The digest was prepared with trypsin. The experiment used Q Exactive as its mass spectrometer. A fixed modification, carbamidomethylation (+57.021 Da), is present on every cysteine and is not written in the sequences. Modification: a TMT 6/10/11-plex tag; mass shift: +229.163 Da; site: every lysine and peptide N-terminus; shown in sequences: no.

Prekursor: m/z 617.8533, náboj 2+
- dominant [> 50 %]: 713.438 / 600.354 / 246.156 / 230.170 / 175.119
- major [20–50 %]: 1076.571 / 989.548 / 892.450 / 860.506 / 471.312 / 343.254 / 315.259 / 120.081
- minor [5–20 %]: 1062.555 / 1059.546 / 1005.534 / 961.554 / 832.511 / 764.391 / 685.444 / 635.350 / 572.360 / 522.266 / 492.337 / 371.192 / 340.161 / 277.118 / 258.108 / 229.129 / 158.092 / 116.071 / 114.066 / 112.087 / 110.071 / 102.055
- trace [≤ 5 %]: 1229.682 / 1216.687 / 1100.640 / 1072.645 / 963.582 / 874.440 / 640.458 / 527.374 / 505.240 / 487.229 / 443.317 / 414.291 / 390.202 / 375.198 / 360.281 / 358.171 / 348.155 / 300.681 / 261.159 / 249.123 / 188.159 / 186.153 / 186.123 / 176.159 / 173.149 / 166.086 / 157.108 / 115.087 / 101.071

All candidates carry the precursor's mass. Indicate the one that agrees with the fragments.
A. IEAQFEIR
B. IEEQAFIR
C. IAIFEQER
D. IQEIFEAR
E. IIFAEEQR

Which one? D, IQEIFEAR. Matched b and y ions stand at 3 for A, 3 for B, 5 for C, 13 for D and 3 for E.

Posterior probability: 99%
Explained peaks: {"imm. Q": 101.071, "imm. E": 102.055, "imm. R-NH3": 112.087, "imm. F": 120.081, "y1-H2O": 157.108, "y1-NH3": 158.092, "y1": 175.119, "y2-NH3": 229.129, "cleaved tag": 230.170, "y2": 246.156, "internal-FE-CO": 249.123, "internal-QE": 258.108, "internal-IF": 261.159, "internal-FE": 277.118, "a1": 315.259, "b1": 343.254, "internal-FEA": 348.155, "y3-NH3": 358.171, "internal-QEI": 371.192, "y3": 375.198, "internal-EIF": 390.202, "a2": 443.317, "b2": 471.312, "y4-NH3": 505.240, "y4": 522.266, "a3": 572.360, "b3": 600.354, "y5": 635.350, "a4": 685.444, "b4": 713.438, "y6": 764.391, "a5": 832.511, "b5": 860.506, "y7-H2O": 874.440, "y7": 892.450, "a6": 961.554, "b6": 989.548}